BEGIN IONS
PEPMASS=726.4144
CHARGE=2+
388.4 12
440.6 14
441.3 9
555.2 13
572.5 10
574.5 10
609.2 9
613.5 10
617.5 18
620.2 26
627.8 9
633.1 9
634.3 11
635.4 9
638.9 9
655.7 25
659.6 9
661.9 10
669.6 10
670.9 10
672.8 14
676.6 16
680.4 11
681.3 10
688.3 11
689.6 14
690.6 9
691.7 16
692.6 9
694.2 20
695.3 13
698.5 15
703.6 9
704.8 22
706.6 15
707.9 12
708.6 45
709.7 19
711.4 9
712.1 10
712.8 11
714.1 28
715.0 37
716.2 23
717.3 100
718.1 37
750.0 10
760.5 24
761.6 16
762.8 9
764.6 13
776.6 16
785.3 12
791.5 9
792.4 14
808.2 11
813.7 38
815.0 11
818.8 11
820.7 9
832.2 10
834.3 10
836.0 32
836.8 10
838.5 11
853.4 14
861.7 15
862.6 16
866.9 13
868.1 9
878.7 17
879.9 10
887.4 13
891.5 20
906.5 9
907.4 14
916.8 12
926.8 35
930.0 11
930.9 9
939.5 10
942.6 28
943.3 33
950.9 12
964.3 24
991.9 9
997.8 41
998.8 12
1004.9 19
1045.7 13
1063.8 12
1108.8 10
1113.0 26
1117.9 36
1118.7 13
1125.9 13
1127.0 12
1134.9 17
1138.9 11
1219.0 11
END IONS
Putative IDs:
1. AAALQALHDLITSK - 99%
Calculated monoisotopic mass: 1450.8144 Da
Precursor mass error: -0.1 ppm
Share of listed intensity explained: 23%
Backbone bonds with an ion: 9 of 13
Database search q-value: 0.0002
Peak identities: 676.6 is y6, 813.7 is y7, 926.8 is y8, 997.8 is y9, 1125.9 is y10, 776.6 is b8, 891.5 is b9, 1004.9 is b10, 1117.9 is b11, 1219.0 is b12, 717.3 is parent-18^2, 998.8 is y9+i, 1118.7 is b11+i

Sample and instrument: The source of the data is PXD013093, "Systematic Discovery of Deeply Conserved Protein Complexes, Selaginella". Species sampled: Selaginella moellendorffii. Sample conditions: run type: fraction series; material: green tissue; extract: native protein extract, size exclusion chromatography; fraction: SEC fraction 12. Enzyme used for proteolysis: trypsin. The experiment used Orbitrap Fusion Lumos as its mass spectrometer. Fragment m/z values are accurate only to about 0.5.